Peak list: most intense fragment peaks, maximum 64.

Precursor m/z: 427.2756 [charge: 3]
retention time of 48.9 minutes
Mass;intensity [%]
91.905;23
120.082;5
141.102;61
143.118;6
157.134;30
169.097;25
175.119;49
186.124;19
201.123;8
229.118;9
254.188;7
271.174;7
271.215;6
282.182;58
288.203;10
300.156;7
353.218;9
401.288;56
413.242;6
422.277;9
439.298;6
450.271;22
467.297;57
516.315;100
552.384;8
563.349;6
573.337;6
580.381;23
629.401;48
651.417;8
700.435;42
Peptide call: (+57.02)-KLPAIALDLLR
Assignment confidence: strong, 85%
Other contenders: none
Mods: carbamidomethylation on the N-terminus
Chemical formula: C59H106N16O15
Calculated mass: 1278.8024 Da
Cleavages seen: 8 of 10
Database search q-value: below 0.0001
From protein: Myb-binding protein 1A (MYBBP1A, Q9BQG0)
Residues: 263-273
Neutral mass: 1278.805 Da
Residues the ladder does not order: L2-A4
Fragment assignments: 175.119: y(1); 288.203: y(2); 401.288: y(3); 516.315: y(4); 629.401: y(5); 700.435: y(6); 186.124: b(1); 467.297: b(4); 580.381: b(5); 651.417: b(6); 271.174: y(2)-17; 282.182: b(2)-17; 141.102: b(2)-18^2+; 450.271: b(4)-17; 563.349: b(5)-17; 271.215: a(2); 552.384: a(5); 169.097: internal-PA; 201.123: internal-LD-28; 229.118: internal-LD; 300.156: internal-ALD; 353.218: internal-PAIA; 413.242: internal-IALD

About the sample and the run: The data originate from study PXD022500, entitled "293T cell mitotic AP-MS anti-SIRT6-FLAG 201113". The sample originates from Homo sapiens. Recorded for this sample: strain: HEK293T; material: cells; treatment: paclitaxel (mitotic arrest); time: mitosis; medium: DMEM with 10% fetal bovine serum; extract: anti-FLAG immunoprecipitation, in-gel digest. For digestion, trypsin was used. The mass spectrometer used was Q Exactive HF, with HCD as the fragmentation method.